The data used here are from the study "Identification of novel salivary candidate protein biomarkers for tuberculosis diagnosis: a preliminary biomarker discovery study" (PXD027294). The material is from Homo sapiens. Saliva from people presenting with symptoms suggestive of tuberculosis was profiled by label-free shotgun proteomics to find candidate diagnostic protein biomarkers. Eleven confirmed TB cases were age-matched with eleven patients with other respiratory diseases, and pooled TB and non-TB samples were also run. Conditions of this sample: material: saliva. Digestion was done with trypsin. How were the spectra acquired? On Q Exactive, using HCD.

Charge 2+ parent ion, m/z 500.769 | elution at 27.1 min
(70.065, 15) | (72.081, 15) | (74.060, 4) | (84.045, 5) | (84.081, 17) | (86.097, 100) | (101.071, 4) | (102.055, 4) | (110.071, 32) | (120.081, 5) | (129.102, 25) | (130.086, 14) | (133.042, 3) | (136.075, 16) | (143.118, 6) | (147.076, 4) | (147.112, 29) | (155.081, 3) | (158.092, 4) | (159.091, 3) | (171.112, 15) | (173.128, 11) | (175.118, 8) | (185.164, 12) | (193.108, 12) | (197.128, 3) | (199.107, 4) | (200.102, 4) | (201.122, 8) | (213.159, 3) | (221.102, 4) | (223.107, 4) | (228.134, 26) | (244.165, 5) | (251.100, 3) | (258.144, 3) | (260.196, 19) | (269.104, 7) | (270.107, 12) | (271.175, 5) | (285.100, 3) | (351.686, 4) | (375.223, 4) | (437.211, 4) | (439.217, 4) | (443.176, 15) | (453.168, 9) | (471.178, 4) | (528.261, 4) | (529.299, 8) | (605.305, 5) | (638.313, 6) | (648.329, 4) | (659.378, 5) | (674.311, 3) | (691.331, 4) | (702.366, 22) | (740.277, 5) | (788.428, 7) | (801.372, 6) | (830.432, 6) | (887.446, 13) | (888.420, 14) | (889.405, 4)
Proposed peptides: {"LGGAPTEDLK": 0.99}
Modified residues: none
Elemental formula: C43H73N11O16
Share of listed intensity explained: 53%
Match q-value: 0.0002
Protein's organism: Homo sapiens
Measured neutral mass: 999.523 Da
Residues the ladder does not order: P5-E7
Fragment annotation:
(70.065, 15) Imm-P | (72.081, 15) ? | (74.060, 4) Imm-T | (84.045, 5) Imm-E-H2O | (84.081, 17) Imm-K-NH3 | (86.097, 100) Imm-L/I | (101.071, 4) ? | (102.055, 4) Imm-E | (110.071, 32) ? | (120.081, 5) ? | (129.102, 25) y_1-H2O | (130.086, 14) y_1-NH3 | (133.042, 3) ? | (136.075, 16) ? | (143.118, 6) a_2 | (147.076, 4) ? | (147.112, 29) y_1 | (155.081, 3) ? | (158.092, 4) ? | (159.091, 3) ? | (171.112, 15) b_2 | (173.128, 11) ? | (175.118, 8) ? | (185.164, 12) ? | (193.108, 12) ? | (197.128, 3) ? | (199.107, 4) int. PT | (200.102, 4) ? | (201.122, 8) ? | (213.159, 3) ? | (221.102, 4) ? | (223.107, 4) ? | (228.134, 26) b_3 | (244.165, 5) ? | (251.100, 3) ? | (258.144, 3) ? | (260.196, 19) y_2 | (269.104, 7) ? | (270.107, 12) ? | (271.175, 5) ? | (285.100, 3) ? | (351.686, 4) y_6++ | (375.223, 4) y_3 | (437.211, 4) ? | (439.217, 4) ? | (443.176, 15) int. PTED | (453.168, 9) ? | (471.178, 4) ? | (528.261, 4) ? | (529.299, 8) ? | (605.305, 5) ? | (638.313, 6) ? | (648.329, 4) ? | (659.378, 5) ? | (674.311, 3) ? | (691.331, 4) ? | (702.366, 22) y_6 | (740.277, 5) ? | (788.428, 7) ? | (801.372, 6) ? | (830.432, 6) ? | (887.446, 13) y_9 | (888.420, 14) ? | (889.405, 4) ?